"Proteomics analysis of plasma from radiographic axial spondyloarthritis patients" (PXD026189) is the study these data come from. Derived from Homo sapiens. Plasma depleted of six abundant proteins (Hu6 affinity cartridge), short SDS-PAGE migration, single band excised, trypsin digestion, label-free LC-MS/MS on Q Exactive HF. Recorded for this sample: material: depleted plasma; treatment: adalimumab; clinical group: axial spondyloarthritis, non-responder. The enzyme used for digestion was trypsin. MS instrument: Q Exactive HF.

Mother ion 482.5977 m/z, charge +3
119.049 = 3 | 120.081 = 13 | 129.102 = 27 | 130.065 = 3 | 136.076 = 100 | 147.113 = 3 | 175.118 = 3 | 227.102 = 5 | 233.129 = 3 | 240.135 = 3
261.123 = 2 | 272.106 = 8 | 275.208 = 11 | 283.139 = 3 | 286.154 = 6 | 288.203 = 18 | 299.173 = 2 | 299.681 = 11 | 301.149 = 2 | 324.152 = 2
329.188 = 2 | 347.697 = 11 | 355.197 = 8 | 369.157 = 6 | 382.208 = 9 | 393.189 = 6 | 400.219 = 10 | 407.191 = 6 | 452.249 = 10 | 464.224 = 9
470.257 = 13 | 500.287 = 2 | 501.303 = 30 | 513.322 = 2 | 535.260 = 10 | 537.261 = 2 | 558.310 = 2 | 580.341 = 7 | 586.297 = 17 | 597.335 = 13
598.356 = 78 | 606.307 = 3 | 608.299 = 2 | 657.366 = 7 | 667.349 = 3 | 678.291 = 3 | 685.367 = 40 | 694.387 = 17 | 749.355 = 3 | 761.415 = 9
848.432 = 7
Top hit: GDKVWVYPPEKK (confidence 99%)
Modified residues: none
Mass error: -0.1 ppm
Matched intensity: 70%
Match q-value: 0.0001
Protein match: Hemopexin (HPX, P02790)
Protein's organism: Homo sapiens
Observed mass: 1444.771 Da
Residues whose order the peaks leave open: G1-K3, P9-E10
Annotated peaks: [(129.102, "y1-H2O"), (136.076, "Y immonium"), (147.113, "y1"), (227.102, "internal-PE"), (233.129, "internal-YP-CO"), (261.123, "internal-YP"), (275.208, "y2"), (283.139, "b3-H2O"), (286.154, "internal-VW"), (299.681, "y5²⁺"), (301.149, "b3"), (355.197, "internal-PEK"), (382.208, "b4-H2O"), (400.219, "b4"), (452.249, "internal-PPEK"), (501.303, "y4"), (513.322, "internal-KVWV"), (580.341, "y5-H2O"), (586.297, "b5"), (598.356, "y5"), (667.349, "b6-H2O"), (685.367, "b6"), (761.415, "y6"), (848.432, "b7")]